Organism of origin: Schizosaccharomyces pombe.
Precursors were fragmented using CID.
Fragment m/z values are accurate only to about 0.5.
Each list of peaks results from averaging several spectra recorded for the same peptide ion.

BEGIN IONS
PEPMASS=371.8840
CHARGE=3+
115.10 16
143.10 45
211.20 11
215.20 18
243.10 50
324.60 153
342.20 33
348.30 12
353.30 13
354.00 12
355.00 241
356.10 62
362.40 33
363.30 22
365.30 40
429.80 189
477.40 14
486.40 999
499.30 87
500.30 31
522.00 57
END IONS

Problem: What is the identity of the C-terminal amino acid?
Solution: Arginine, symbol R.

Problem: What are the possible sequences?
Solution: AAIETVTRPR
Certainty: 98%
Lower-ranked matches: none

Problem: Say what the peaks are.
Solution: {"y8^2 or b5": 486.40, "y7^2": 429.80, "y8^3": 324.60, "y9^2": 522.00, "b2": 143.10, "y6^2": 365.30}

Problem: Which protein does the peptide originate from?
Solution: Pyruvate carboxylase (pyr1, Q9UUE1), residues 1099 to 1108.

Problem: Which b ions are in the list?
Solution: b2.

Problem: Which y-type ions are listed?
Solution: y6, y7, y8 and y9.

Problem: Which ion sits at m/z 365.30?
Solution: The annotation at m/z 365.30 is y6^2, which stands for the last 6 residues (TVTRPR), charge 2+.